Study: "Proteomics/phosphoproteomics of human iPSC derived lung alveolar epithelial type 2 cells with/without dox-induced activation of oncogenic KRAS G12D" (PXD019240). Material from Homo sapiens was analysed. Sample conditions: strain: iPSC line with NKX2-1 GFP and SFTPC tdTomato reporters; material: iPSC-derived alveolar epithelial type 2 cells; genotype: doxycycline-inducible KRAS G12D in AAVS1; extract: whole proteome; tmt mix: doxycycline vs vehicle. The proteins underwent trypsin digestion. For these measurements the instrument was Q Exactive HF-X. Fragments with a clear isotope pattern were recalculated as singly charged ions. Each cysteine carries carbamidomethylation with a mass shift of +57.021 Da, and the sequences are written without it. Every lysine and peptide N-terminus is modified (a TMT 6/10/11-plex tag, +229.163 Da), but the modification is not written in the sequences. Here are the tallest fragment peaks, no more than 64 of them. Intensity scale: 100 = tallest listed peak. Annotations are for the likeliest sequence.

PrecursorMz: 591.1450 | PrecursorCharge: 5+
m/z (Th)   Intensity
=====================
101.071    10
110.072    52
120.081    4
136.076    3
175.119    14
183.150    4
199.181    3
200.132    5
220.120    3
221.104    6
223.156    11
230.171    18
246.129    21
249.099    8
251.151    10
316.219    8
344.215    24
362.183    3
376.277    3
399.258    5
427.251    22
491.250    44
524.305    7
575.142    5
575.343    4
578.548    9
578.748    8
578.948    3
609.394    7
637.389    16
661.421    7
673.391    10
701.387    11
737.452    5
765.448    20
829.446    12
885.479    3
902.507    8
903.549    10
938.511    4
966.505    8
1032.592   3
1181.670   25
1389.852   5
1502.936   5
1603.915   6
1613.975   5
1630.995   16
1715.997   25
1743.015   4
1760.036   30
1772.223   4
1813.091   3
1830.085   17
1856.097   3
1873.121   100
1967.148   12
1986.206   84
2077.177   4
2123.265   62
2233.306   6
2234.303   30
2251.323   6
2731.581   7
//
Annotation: 101.071 -> immonium Q, 110.072 -> immonium H, 175.119 -> y(1), 223.156 -> int HL-28, 230.171 -> whole tag, 251.151 -> int HL, 316.219 -> a(1), 344.215 -> b(1), 427.251 -> b(2)-64, 491.250 -> b(2), 524.305 -> b(3)-64, 637.389 -> b(4)-64, 661.421 -> y(3), 673.391 -> a(4), 701.387 -> b(4), 765.448 -> b(5)-64, 829.446 -> b(5), 902.507 -> b(6)-64, 903.549 -> y(5), 938.511 -> a(6), 966.505 -> b(6), 1032.592 -> y(6), 1389.852 -> y(7), 1502.936 -> y(8), 1613.975 -> y(9)-17, 1630.995 -> y(9), 1743.015 -> y(10)-17, 1760.036 -> y(10), 1856.097 -> y(11)-17, 1873.121 -> y(11), 1986.206 -> y(12), 2123.265 -> y(13), 2233.306 -> y(14)-18, 2234.303 -> y(14)-17, 2251.323 -> y(14)
Possible peptides: {"NM[Oxidation]PLQHLLEQIKELEKER": "99%"}
Modifications: oxidation on M2 | Elemental formula: C122[13C]12H226N31[15N]3O37S | Theoretical neutral mass: 2950.6882 Da | Backbone bonds with an ion: 14 of 17 | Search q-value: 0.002 | Taxon: Homo sapiens